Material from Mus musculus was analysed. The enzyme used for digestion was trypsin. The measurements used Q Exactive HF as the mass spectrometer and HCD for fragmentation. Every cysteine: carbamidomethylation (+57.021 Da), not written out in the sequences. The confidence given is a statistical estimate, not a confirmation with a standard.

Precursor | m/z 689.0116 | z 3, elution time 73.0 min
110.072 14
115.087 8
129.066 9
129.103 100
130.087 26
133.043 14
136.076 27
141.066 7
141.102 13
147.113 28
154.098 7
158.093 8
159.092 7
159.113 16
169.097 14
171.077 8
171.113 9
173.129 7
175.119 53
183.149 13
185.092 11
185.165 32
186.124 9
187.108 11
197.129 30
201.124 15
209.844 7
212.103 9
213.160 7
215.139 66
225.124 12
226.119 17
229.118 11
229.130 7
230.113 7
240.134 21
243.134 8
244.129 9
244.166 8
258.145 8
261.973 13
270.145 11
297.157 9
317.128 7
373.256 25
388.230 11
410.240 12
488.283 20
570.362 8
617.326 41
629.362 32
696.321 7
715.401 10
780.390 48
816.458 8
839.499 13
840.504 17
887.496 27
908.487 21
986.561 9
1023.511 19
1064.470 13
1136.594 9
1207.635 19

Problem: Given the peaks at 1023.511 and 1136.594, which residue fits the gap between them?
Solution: Gap 113.083: leucine or isoleucine (L/I), residue mass 113.084.

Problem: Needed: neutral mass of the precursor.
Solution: The neutral mass is 2064.013 Da, from (m/z − 1.00728) × 3.

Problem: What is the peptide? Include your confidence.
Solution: ELDDQEKALDKYEDVVR, probability 99%

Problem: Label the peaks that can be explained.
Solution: 215.139 (a2), 175.119 (y1), 780.390 (y6), 617.326 (y5), 136.076 (imm(Y)), 373.256 (y3), 908.487 (y7), 488.283 (y4), 1207.635 (y10), 1023.511 (y8), 225.124 (b2-H2O), 1136.594 (y9), 243.134 (b2), 158.093 (y1-NH3)

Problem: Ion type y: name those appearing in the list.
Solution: y1, y3, y4, y5, y6, y7, y8, y9 and y10.

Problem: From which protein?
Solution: Periplakin (Ppl, Q9R269), residues 361 to 377.